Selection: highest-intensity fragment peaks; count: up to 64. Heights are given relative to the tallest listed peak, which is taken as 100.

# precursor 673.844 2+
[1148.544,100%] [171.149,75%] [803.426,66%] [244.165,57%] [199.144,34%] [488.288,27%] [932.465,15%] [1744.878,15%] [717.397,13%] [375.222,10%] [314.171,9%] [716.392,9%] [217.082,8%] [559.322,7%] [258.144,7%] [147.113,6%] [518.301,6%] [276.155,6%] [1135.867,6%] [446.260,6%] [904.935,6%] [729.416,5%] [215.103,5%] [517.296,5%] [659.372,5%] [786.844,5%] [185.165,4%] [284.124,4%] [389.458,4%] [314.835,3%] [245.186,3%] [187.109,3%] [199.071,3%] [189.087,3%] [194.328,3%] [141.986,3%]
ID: VVDTESGAAAAVEK - very strong, 99%
Monoisotopic mass: 1345.6725 Da; Share of listed intensity explained: 69%; Species: Mus musculus; Order not fixed by the main ion series: none
Peak identities: {"147.113": "y1", "276.155": "y2", "375.222": "y3", "446.260": "y4", "517.296": "y5", "659.372": "y7", "716.392": "y8", "803.426": "y9", "932.465": "y10", "1148.544": "y12", "199.144": "b2", "314.171": "b3", "258.144": "y2-18", "171.149": "a2", "187.109": "int(VD-28)", "189.087": "int(DT-28)", "199.071": "int(DT-18)", "215.103": "int(VD)", "217.082": "int(DT)"}

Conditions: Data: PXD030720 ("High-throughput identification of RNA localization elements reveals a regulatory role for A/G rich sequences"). Derived from Mus musculus. The study identifies RNA sequence elements in mouse 3′ UTRs that direct transcripts to neurites, using a massively parallel reporter assay in neuronal cell lines. Proteins binding the identified localization elements were found by pull-down with desthiobiotinylated RNA probes from lysates of differentiated CAD or N2a cells, followed by LC-MS/MS. Sample details: material: RNA pull-down eluate from differentiated neuronal cell lysate; extract: desthiobiotinylated RNA affinity purification. Proteolytic enzyme: trypsin. MS instrument: Q Exactive HF. The peak lists were processed by MaxQuant, which moves fragments of known charge to their 1+ m/z.